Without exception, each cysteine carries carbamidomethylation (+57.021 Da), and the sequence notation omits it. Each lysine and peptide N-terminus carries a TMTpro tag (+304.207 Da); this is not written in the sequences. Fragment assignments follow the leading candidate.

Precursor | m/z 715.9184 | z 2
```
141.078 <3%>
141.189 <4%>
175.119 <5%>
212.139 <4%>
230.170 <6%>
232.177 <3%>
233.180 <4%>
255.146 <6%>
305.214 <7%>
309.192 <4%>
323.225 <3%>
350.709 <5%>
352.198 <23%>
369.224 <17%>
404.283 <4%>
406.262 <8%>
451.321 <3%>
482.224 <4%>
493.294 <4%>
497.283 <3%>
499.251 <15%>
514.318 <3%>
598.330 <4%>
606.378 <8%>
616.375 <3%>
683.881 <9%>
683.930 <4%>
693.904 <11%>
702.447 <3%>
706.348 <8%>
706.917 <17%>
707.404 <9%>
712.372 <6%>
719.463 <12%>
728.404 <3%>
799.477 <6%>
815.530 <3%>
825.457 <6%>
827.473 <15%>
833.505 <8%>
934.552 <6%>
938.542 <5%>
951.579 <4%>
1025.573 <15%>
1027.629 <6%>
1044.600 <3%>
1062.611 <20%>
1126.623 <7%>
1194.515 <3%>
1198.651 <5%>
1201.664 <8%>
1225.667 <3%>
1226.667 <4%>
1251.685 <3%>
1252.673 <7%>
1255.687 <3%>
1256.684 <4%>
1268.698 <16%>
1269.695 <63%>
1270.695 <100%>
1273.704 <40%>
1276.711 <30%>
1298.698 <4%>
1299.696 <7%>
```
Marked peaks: 175.119: y1 +R, 369.224: y3 +PP, 497.283: y4 +Q, 598.330: y5 +T, 712.372: y6 +N, 825.457: y7 +L, 938.542: y8 +L, 1025.573: y9 +S, 406.262: b1 +T, 493.294: b2 +S, 606.378: b3 +L, 719.463: b4 +L, 833.505: b5 +N, 934.552: b6 +T, 1062.611: b7 +Q, 255.146: y2-NH3, 352.198: y3-NH3, 1044.600: b7-H2O, 706.917: parent-H2O^2, 707.404: parent-NH3^2, 305.214: whole tag
Matches: {"TSLLNTQPPR": "99%"}
Mods: only the fixed ones
Molecular formula: C56[13C]7H108N16[15N]2O19
Calculated monoisotopic mass: 1429.8214 Da
Error: +0.6 ppm
Matched intensity: 30%
Backbone bonds with an ion: 8 of 9
Protein match: CLIP-associating protein 1 (Clasp1, Q80TV8)
Neutral mass: 1429.822 Da

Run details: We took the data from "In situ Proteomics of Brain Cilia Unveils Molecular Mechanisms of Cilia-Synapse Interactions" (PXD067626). In terms of species, the sample is from Mus musculus. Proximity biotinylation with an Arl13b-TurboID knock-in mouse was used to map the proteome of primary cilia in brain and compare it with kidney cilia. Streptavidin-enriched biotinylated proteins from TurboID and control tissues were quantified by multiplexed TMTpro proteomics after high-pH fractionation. Sample conditions: extract: streptavidin-enriched biotinylated proteins; fraction: fraction 9. Proteolytic enzyme: trypsin. Acquired with HCD fragmentation.